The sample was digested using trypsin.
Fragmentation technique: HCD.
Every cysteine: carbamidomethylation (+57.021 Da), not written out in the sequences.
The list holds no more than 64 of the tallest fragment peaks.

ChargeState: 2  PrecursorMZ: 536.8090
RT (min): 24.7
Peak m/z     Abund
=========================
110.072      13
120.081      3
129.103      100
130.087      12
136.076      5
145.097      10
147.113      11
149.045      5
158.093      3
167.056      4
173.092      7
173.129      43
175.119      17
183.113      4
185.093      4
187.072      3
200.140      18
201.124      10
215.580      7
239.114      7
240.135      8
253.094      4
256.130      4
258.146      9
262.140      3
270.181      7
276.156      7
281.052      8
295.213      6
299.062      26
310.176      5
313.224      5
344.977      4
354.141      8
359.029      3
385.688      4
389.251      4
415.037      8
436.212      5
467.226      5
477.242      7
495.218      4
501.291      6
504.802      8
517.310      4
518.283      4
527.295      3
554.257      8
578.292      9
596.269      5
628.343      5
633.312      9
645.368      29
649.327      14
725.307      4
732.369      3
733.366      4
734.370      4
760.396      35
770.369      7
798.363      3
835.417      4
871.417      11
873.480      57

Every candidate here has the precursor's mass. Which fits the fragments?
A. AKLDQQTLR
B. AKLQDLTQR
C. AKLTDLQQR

A. A count of matched b and y ions gives 9 for A, 7 for B and 6 for C.

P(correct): 99%
Ion assignments: 158.093 y1-NH3; 175.119 y1; 183.113 b2-NH3; 200.140 b2; 295.213 b3-H2O; 313.224 b3; 389.251 y3; 501.291 y8++; 517.310 y4; 628.343 y5-NH3; 645.368 y5; 760.396 y6; 873.480 y7